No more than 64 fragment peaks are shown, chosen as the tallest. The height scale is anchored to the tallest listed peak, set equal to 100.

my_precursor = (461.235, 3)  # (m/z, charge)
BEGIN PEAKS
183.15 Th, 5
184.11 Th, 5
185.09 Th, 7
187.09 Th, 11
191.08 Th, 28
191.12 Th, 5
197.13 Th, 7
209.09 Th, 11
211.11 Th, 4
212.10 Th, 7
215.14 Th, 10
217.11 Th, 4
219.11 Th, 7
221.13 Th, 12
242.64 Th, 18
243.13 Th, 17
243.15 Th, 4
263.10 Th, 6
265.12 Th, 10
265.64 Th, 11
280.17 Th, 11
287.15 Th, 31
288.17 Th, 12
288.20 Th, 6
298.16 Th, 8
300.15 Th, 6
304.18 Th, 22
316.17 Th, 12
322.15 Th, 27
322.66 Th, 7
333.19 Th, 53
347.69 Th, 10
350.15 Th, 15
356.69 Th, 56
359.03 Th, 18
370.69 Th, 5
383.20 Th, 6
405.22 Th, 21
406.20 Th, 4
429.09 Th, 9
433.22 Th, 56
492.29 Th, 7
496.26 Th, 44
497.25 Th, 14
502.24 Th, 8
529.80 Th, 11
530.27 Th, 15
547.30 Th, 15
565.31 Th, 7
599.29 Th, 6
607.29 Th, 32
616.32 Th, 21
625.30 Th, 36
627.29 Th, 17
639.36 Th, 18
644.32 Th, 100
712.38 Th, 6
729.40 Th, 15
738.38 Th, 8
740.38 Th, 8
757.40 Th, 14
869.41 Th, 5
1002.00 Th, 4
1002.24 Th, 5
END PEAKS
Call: FREPNLEYWK
Match confidence: near certain
Other candidates: none in contention
Molecular formula: C66H92N16O17 | Calculated mass: 1380.6826 Da | Matched intensity: 63% | Source protein: CTP synthase (pyrG, P59040) | Location: 275-284 | Taxon: Chlorobaculum tepidum | Stretches of unproven order: F1-R2, W9-K10
Labelled peaks: y2 333.19, y3 496.26, y4 625.30, y5 738.38, b2 304.18, b3 433.22, b3^2+ 217.11, b4 530.27, b4^2+ 265.64, b5 644.32, b5^2+ 322.66, b6 757.40, y2-NH3 316.17, y4-H2O 607.29, b2-NH3 287.15, b5-NH3 627.29, b6-NH3 740.38, b6-NH3^2+ 370.69, b7-NH3 869.41, a3 405.22, a5 616.32, a6 729.40, internal-PN-CO 184.11, internal-PN 212.10, internal-LE-CO 215.14, internal-LE 243.13, internal-YW-CO 322.15, internal-YW 350.15, internal-REP 383.20, internal-LEY 406.20

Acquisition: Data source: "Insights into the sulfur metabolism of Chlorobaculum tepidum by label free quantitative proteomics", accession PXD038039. Sample source (organism): Chlorobaculum tepidum TLS. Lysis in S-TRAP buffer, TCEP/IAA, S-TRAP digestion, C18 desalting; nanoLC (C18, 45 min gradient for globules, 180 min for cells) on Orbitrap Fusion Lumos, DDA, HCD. Sample conditions: material: whole cell lysate; time: 40 hours post incubation. Cleaved with trypsin. Acquired with HCD fragmentation.